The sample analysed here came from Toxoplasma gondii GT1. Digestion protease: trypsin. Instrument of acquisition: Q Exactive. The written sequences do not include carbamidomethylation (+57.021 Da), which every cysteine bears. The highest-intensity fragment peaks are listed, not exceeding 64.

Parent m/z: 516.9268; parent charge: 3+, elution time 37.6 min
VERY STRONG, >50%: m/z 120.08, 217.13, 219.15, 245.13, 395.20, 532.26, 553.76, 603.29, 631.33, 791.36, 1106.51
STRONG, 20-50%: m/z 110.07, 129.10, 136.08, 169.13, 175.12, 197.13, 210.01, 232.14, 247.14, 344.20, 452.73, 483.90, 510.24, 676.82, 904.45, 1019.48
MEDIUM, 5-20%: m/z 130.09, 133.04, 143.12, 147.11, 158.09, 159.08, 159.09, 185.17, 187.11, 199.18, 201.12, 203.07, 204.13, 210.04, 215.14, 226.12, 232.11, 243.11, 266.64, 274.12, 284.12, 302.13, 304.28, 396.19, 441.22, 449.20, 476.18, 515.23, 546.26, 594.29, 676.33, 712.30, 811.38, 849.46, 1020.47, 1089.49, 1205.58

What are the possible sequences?
VPFVSDLCVHYGR
Assignment confidence: high, 99%

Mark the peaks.
| m/z | ion |
|---|---|
| 110.07 | immonium H |
| 120.08 | immonium F |
| 133.04 | immonium C(cam) |
| 136.08 | immonium Y |
| 158.09 | y1-NH3 |
| 169.13 | a2 |
| 175.12 | y1 |
| 187.11 | int VS |
| 197.13 | b2 |
| 203.07 | int SD |
| 217.13 | int PF-CO |
| 219.15 | int FV-CO |
| 232.14 | y2 |
| 245.13 | int PF |
| 247.14 | int FV |
| 266.64 | y4^2 |
| 274.12 | int LC |
| 284.12 | int VSD-H2O |
| 302.13 | int VSD |
| 344.20 | b3 |
| 395.20 | y3 |
| 396.19 | y6^2 |
| 449.20 | int FVSD |
| 452.73 | y7^2 |
| 476.18 | int SDLC |
| 483.90 | y12^3 |
| 510.24 | y8^2 |
| 532.26 | y4 |
| 546.26 | int PFVSD |
| 553.76 | y9^2 |
| 594.29 | y10-H2O^2 |
| 603.29 | y10^2 |
| 631.33 | y5 |
| 676.82 | y11^2 |
| 791.36 | y6 |
| 904.45 | y7 |
| 1019.48 | y8 |
| 1106.51 | y9 |
| 1205.58 | y10 |